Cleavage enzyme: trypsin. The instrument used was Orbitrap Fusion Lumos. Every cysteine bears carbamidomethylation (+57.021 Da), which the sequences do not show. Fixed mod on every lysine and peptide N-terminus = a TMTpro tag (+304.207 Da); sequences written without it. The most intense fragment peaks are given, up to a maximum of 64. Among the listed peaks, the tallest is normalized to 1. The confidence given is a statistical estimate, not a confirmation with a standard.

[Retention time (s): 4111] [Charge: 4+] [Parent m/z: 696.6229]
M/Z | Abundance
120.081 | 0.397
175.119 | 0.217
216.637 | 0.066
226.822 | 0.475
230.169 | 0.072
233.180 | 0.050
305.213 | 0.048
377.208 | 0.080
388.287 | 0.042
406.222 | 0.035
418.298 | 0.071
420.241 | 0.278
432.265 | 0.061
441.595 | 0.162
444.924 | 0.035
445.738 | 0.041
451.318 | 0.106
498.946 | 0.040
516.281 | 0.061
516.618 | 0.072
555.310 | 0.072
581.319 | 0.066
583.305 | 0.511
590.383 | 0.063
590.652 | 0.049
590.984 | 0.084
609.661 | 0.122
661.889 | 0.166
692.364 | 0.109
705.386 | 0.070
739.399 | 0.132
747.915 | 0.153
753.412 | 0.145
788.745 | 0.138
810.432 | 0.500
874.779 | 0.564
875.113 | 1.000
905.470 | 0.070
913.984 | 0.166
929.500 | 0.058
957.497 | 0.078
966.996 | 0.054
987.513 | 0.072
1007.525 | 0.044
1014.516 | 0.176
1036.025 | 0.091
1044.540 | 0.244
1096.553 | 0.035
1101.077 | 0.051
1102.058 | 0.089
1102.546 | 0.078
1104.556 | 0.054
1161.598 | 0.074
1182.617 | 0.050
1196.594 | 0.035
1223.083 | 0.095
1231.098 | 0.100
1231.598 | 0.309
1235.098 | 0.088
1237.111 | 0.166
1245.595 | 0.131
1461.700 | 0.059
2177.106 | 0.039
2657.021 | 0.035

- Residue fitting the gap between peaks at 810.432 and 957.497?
  The spacing comes out at 147.065. That corresponds to phenylalanine (F), residue mass 147.068.

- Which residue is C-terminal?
  Arginine [R].

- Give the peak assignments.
  y1 +R (175.12), y3 +TR (432.27), y3^2 (216.64), y7^2 (445.74), y8^2 +K (661.89), y8^3 (441.60), y10^2 +GD (747.92), y10^3 (498.95), y12^3 +FQ (590.65), y13^2 +G (913.98), y13^3 (609.66), y14^2 +F (987.51), y16^2 +GG (1044.54), y17^2 +L (1101.08), y18^2 +Y (1182.62), y18^3 (788.75), b1 +D (420.24), b2 +Y (583.31), b4 +LG (753.41), b5 +G (810.43), b6 +F (957.50), b7 +G (1014.52), b8 +F (1161.60), b11 +QGD (1461.70), y10-17^2 (739.40), y13-17^2 (905.47), y15-17^2 (1007.53), y16-17^2 (1036.03), a2 (555.31), a6 (929.50), prec-17^4 (692.36), immonium F (120.08), whole tag (305.21), y12^3 iso1 (590.98)

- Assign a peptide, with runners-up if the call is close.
  DYLGGFGFQGDKVTEETRR
Confidence in the match: near certain, 99%

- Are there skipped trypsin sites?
  2 (after K12 and R18).